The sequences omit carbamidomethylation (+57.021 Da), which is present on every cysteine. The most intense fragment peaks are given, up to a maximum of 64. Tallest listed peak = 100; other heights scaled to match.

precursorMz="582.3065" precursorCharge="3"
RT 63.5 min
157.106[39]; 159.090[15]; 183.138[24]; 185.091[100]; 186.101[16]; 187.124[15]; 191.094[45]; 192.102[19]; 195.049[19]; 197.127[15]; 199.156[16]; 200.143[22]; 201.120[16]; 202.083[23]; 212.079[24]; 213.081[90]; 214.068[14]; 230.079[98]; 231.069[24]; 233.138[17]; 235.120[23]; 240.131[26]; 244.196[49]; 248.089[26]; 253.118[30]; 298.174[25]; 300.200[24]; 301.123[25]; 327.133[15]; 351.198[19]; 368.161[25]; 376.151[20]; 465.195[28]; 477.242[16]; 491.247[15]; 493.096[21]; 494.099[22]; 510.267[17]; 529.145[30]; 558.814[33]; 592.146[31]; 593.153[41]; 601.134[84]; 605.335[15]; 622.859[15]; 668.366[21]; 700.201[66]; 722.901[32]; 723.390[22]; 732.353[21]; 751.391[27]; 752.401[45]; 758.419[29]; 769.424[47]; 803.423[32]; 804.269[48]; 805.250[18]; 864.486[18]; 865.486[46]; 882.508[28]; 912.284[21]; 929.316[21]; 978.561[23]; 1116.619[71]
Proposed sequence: DNAAEKPHLTGFLGFK
Chance of being right: 99%
Modified residues: none
Calculated mass: 1743.8944 Da
Share of listed intensity explained: 24%
Bond coverage: 6 of 15
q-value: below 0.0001
Neutral mass: 1743.898 Da
Order not fixed by the main ion series: D1-N2, A4-E5, P7-H8, T10-K16
Fragment matches:
| m/z | ion |
|---|---|
| 202.083 | a2+ |
| 230.079 | b2+ |
| 558.814 | y10++ |
| 622.859 | y11++ |
| 722.901 | y13++ |
| 752.401 | y7-NH3+ |
| 758.419 | y14++ |
| 769.424 | y7+ |
| 865.486 | y8-NH3+ |
| 882.508 | y8+ |
| 1116.619 | y10+ |

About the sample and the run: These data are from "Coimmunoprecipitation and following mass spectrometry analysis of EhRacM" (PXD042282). The material is from Entamoeba histolytica HM-1:IMSS. Sample conditions: strain: HM-1:IMSS; material: trophozoites; genotype: HA-EhRacM overexpression; treatment: DSP crosslinking; medium: BIS medium; extract: anti-HA co-immunoprecipitation eluate. The proteins underwent trypsin digestion. Mass spectrometer used: Orbitrap Fusion Lumos.